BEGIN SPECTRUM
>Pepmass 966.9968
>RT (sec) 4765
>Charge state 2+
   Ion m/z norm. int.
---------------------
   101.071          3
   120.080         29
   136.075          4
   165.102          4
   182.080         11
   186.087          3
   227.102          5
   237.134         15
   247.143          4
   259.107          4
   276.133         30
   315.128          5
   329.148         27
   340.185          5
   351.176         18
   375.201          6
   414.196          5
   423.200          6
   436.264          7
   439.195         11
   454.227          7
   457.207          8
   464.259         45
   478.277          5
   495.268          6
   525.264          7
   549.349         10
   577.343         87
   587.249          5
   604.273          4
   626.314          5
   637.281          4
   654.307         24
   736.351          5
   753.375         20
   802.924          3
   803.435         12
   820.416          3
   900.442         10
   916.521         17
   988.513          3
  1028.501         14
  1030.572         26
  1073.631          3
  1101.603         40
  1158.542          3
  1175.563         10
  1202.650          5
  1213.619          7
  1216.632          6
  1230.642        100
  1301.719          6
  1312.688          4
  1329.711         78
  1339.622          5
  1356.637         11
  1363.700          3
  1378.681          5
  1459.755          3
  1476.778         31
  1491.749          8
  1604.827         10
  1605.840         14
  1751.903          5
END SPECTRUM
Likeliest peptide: VHNIIPEINAEVFQFY
Confidence: 0.99
Next best: nothing close
Modified residues: none
Theoretical neutral mass: 1931.9781 Da
Precursor error: +0.5 ppm
Intensity explained: 87%
Bonds covered: 13 of 15
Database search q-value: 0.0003
Peak labels: 101.071 = immonium Q, 120.080 = immonium F, 136.075 = immonium Y, 182.080 = y1, 186.087 = NA internal, 227.102 = PE internal, 237.134 = b2, 247.143 = VF internal, 276.133 = FQ internal, 315.128 = NAE internal, 329.148 = y2, 340.185 = IPE internal, 351.176 = b3, 375.201 = VFQ internal, 414.196 = NAEV internal, 423.200 = FQF internal, 436.264 = a4, 439.195 = y3-H2O, 454.227 = PEIN internal, 457.207 = y3, 464.259 = b4, 478.277 = HNII internal, 525.264 = PEINA internal, 549.349 = a5, 577.343 = b5, 587.249 = y4-NH3, 604.273 = y4, 654.307 = PEINAE internal, 802.924 = b14^2, 803.435 = b7, 916.521 = b8, 1030.572 = b9, 1101.603 = b10, 1202.650 = a11, 1213.619 = b11-NH3, 1230.642 = b11, 1301.719 = a12, 1312.688 = b12-NH3, 1329.711 = b12, 1339.622 = y11-NH3, 1356.637 = y11, 1459.755 = b13-NH3, 1476.778 = b13, 1604.827 = b14, 1605.840 = b14 iso1, 1751.903 = b15

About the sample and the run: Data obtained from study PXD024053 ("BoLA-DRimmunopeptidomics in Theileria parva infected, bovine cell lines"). The sample material stems from Bos taurus. Immunopeptidomics of Theileria parva-infected bovine lymphocyte cell lines with defined BoLA genotypes, to identify parasite peptides presented by BoLA-I and BoLA-DR as candidate T-cell antigens. These runs hold BoLA-DR (ILA-21) eluted peptides from individual cell lines, split into pooled odd and even HPLC fractions. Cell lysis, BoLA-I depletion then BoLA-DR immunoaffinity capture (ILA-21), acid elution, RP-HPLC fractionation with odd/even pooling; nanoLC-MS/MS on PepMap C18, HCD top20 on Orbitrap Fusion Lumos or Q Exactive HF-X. The experiment did not involve protease digestion of the sample.